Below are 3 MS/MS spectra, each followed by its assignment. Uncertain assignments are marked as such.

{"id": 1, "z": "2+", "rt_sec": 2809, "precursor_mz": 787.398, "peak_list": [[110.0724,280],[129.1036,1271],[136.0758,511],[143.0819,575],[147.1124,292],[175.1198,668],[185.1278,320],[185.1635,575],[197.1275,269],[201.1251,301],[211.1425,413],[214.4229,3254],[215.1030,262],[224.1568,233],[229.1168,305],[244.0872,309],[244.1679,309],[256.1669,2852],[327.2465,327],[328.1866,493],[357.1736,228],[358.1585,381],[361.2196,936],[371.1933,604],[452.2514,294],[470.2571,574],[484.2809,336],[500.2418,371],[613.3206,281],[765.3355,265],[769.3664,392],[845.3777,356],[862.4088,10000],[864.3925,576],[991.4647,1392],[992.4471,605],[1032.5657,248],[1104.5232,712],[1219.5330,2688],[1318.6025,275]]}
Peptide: AALVDLEPGTMDSVR
Reliability: 98%
Competing matches: none
Calculated monoisotopic mass: 1572.7818 Da
Ions assigned: 862.4088 is y8+, 256.1669 is b3+, 991.4647 is y9+, 361.2196 is y3+, 1104.5232 is y10+, 175.1198 is y1+, 143.0819 is b2+, 470.2571 is b5+, 328.1866 is int(LVD), 358.1585 is int(DLE), 845.3777 is y8-NH3+, 185.1278 is int(AL), 229.1168 is int(DL), 201.1251 is int(DL-CO), 452.2514 is b5-H2O+, 215.1030 is int(VD)

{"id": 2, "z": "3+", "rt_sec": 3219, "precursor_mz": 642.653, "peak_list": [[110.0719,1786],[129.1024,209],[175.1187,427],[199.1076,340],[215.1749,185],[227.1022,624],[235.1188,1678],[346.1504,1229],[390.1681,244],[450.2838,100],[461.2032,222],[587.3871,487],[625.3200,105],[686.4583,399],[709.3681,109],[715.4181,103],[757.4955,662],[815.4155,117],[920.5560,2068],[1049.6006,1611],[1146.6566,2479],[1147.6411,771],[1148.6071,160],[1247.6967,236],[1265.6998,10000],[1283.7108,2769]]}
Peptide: TDLEKDIVSDTSGDFRK
Reliability: 60%
Competing matches: none
Ions assigned: 129.1024 is y1-H2O+, 815.4155 is b7+, 709.3681 is y6+, 450.2838 is y3+
Looks chimeric with: HPEYAVSVLLR/2 at m/z 642.36, with 175.1187 is y1+, 235.1188 is b2+, 587.3871 is y5+, 686.4583 is y6+, 757.4955 is y7+, 920.5560 is y8+, 1049.6006 is y9+, 1146.6566 is y10+

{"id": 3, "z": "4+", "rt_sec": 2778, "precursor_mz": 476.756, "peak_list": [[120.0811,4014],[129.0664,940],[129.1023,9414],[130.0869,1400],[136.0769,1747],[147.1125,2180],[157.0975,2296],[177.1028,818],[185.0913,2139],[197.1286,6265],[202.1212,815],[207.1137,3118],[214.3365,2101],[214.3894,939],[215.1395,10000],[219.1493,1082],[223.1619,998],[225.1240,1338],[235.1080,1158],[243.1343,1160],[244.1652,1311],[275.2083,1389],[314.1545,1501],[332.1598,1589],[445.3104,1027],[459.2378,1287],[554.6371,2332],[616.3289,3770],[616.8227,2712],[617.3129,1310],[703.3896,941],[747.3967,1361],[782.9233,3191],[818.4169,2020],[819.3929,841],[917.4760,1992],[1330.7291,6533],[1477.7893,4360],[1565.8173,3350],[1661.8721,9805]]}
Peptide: ELPSFVGEKVDEEGLKK
Reliability: 99%
Competing matches: none
Calculated monoisotopic mass: 1902.9939 Da
Ions assigned: 215.1395 is a2+, 1661.8721 is y15+, 129.1023 is y1-H2O+, 1330.7291 is y12+, 1477.7893 is y13+, 120.0811 is imm F, 616.3289 is y11++, 782.9233 is y14++, 207.1137 is int(SF-CO), 554.6371 is y15+++, 157.0975 is int(VG), 147.1125 is y1+, 185.0913 is int(PS), 818.4169 is y7+, 917.4760 is y8+, 332.1598 is int(PSF), 130.0869 is y1-NH3+, 275.2083 is y2+, 225.1240 is b2-H2O+, 243.1343 is b2+, 235.1080 is int(SF), 445.3104 is y4+, 223.1619 is y4++, 703.3896 is y6+

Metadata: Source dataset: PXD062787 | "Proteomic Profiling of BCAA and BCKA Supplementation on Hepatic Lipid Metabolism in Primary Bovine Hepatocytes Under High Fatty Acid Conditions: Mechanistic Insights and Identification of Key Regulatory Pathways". Sample origin: Bos taurus. Protein reduced, alkylated, trypsin digested (S-Trap/SDC), StageTip C18 cleanup; nanoLC (EASY-nLC 1200, PepMap C18 50 cm, 65 min gradient) on Q Exactive HF-X, DDA top-15 HCD, label-free. Conditions of this sample: material: primary hepatocytes; treatment: BCAA supplementation (33% extra valine, leucine, isoleucine); medium: serum-free medium mimicking early postpartum plasma with 1 mM fatty acids; time: 72 h. The protease here was trypsin.